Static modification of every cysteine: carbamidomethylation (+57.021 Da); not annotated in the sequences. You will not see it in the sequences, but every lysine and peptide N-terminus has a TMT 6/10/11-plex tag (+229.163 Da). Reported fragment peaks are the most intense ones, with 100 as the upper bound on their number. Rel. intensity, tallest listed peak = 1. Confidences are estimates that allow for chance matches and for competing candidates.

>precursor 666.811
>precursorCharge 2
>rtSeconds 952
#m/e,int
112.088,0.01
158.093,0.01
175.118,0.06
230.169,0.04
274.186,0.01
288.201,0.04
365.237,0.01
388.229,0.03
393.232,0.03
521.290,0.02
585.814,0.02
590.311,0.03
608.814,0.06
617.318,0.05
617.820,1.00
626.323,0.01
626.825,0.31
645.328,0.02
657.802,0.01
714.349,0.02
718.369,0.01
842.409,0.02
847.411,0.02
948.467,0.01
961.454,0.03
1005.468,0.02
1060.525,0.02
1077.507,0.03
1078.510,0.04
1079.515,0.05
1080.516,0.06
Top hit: YQS(ph)QENVR (99%)
Cleavages seen: 6 of 7 | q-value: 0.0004 | Species: Danio rerio
Annotated peaks:
  112.09 imm R-NH3
  158.09 y1-NH3
  175.12 y1
  230.17 intact tag
  274.19 y2
  365.24 a1
  388.23 y3
  393.23 b1
  521.29 b2
  590.31 b3-H3PO4
  617.82 precursor-H3PO4^2
  645.33 y5
  657.80 precursor-H2O^2
  714.35 y6-H3PO4
  718.37 b4-H3PO4
  842.41 y7-H3PO4
  847.41 b5-H3PO4
  961.45 b6-H3PO4
  1060.53 b7-H3PO4

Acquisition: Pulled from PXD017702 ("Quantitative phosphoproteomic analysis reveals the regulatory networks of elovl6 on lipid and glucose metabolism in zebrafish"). Sample: Danio rerio. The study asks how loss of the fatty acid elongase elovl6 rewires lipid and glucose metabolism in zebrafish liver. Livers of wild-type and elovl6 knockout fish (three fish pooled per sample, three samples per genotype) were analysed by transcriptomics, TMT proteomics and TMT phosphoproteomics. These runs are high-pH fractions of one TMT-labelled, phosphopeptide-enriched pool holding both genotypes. Conditions of this sample: material: liver; extract: IMAC phosphopeptide enrichment; tmt mix: wild type and elovl6 knockout livers. Cleavage enzyme: trypsin. How were the spectra acquired? On Q Exactive Plus, using HCD.